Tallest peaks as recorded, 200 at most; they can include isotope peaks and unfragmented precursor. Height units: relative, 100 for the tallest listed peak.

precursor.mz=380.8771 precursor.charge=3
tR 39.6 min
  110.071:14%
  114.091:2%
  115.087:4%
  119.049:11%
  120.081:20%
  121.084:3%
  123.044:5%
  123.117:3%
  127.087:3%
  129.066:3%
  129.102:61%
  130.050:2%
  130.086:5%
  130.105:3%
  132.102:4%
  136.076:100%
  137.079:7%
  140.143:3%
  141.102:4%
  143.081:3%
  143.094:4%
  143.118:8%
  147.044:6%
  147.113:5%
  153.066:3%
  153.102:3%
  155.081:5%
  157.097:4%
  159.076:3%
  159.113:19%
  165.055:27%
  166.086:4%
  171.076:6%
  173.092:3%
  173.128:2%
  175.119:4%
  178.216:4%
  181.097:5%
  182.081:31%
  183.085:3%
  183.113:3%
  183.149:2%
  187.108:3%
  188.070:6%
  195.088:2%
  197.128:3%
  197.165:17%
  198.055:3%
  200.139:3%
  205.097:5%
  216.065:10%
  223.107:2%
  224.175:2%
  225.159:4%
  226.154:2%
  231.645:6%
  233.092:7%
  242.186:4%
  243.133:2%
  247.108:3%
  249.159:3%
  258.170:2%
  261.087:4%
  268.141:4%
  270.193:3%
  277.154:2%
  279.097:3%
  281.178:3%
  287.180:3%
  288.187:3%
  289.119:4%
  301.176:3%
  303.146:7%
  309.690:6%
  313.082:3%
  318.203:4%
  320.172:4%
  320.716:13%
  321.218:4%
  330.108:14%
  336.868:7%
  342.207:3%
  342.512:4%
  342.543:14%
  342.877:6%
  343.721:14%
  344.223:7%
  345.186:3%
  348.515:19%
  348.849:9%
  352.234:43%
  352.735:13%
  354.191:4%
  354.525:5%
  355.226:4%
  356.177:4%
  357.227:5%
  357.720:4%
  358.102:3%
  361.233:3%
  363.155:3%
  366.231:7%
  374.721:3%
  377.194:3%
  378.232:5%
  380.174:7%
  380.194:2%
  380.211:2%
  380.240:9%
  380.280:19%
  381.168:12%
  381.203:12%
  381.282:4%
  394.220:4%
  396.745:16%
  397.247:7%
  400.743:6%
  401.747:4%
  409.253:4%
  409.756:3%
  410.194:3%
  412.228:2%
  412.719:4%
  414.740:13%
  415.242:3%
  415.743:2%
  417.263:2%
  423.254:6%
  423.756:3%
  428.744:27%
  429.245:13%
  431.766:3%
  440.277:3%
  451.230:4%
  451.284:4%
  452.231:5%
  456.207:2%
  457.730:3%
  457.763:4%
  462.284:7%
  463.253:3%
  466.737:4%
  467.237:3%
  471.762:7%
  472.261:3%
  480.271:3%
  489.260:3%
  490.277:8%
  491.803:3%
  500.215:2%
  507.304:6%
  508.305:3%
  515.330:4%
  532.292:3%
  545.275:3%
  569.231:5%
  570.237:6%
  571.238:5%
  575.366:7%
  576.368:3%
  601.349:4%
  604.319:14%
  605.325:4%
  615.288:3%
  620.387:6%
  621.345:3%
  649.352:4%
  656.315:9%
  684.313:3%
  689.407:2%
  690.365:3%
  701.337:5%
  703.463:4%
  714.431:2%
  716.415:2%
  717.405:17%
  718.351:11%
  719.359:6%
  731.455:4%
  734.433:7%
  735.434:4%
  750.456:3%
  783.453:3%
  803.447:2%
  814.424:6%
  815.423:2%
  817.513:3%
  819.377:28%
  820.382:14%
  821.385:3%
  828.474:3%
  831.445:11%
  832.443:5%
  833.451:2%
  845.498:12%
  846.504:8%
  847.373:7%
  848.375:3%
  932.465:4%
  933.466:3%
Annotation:
ion	m/z
imm(Y)	136.076
imm(Y) isotope	137.079
y1	182.081
y1 isotope	183.085
b2-H2O	224.175
b2-NH3	225.159
b2	242.186
y2-NH3	279.097
b4++	281.178
b5-NH3++	301.176
b5++	309.690
b6-H2O++	357.227
b6-NH3++	357.720
b6++	366.231
int(YRG)	377.194
b7-NH3++	414.740
b7-NH3++ isotope	415.242
b7-NH3++ 2nd isotope	415.743
b7++	423.254
b7++ isotope	423.756
b8-NH3++	471.762
b8-NH3++ isotope	472.261
b8++	480.271
int(IYRG)	490.277
b5-NH3	601.349
a6	703.463
b6-NH3	714.431
b6	731.455
b7-NH3	828.474
b7	845.498
b7 isotope	846.504
Candidate: KIYRGINNY
ID confidence: 99%
Modified residues: none; Theoretical neutral mass: 1139.6087 Da; Error: +0.6 ppm; Taxon: Homo sapiens; Precursor neutral mass: 1139.609 Da; Order not fixed by the main ion series: K1-I2, Y3-R4

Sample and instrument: The biological source of the sample is Homo sapiens. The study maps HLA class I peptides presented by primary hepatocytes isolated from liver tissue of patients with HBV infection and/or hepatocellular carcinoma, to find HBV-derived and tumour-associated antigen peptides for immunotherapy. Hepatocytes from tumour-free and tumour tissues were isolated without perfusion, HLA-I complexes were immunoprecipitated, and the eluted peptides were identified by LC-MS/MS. Conditions of this sample: extract: HLA-I bound peptides (immunoprecipitation). Enzyme field: none; sample not digested. Instrument: Orbitrap Fusion Lumos; fragmentation: HCD.